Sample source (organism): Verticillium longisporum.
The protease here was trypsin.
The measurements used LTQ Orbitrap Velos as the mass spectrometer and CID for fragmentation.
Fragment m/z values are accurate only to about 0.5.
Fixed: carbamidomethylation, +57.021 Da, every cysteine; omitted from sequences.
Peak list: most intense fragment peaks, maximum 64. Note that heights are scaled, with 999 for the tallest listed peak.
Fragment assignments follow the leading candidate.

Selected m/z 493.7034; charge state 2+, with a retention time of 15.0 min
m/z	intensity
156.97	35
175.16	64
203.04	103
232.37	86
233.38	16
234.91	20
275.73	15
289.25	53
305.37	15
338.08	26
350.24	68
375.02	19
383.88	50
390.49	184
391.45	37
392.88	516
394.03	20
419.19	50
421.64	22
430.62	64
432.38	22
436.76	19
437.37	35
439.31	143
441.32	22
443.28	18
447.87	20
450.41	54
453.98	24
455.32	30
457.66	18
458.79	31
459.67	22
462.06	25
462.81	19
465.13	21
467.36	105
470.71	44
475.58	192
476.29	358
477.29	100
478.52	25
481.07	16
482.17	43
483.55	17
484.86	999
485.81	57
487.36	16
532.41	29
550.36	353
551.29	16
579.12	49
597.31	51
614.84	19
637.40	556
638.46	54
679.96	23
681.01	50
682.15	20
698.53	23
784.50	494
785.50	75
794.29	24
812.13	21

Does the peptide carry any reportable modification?
No, none to report.

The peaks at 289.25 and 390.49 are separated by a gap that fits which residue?
The gap comes to 101.24. The residue that fits is threonine (T), residue mass 101.05.

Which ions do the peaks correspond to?
289.25	y2
390.49	y3
550.36	y4
637.40	y5
784.50	y6
392.88	y6^2
203.04	b2
350.24	b3
437.37	b4
597.31	b5
532.41	y4-18
419.19	b4-18
794.29	b7-18
484.86	precursor-18^2
391.45	y3 13C
551.29	y4 13C
638.46	y5 13C
785.50	y6 13C

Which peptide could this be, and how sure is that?
SDFSCTNR
P(correct): 0.99

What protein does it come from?
fructose-2,6-bisphosphate 2-phosphatase (BN1708_012230, A0A0G4L7V6), residues 268 to 275 (not unique: other genes encoding it, 5).